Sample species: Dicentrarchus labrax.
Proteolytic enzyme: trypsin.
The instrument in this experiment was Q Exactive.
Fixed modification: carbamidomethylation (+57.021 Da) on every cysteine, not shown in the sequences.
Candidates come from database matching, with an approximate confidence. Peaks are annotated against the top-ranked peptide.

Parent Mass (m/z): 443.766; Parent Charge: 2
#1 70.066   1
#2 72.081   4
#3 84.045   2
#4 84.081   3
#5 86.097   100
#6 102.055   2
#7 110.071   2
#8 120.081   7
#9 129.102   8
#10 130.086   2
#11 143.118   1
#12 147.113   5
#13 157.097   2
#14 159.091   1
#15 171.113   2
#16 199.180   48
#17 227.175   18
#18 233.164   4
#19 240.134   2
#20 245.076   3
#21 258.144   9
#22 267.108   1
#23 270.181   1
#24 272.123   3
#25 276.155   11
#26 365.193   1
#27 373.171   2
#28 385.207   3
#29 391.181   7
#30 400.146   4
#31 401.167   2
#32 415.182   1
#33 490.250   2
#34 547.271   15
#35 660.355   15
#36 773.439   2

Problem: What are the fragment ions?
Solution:
147.113,y1 +K
276.155,y2 +E
391.181,y3 +D
490.250,y4 +V
547.271,y5 +G
660.355,y6 +I
773.439,y7 +L
227.175,b2 +LL
129.102,y1-H2O
130.086,y1-NH3
258.144,y2-H2O
373.171,y3-H2O
199.180,a2
143.118,IG-CO internal
157.097,GV internal
171.113,IG internal
245.076,DE internal
270.181,IGV internal
272.123,GVD internal
385.207,IGVD internal
401.167,GVDE internal
72.081,V immonium
84.045,E-H2O immonium
84.081,K-NH3 immonium
86.097,L/I immonium
102.055,E immonium

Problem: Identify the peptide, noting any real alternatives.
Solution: LLIGVDEK 99%

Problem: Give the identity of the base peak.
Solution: The ion at m/z 86.097 is L/I immonium, corresponding to the immonium ion of leucine or isoleucine.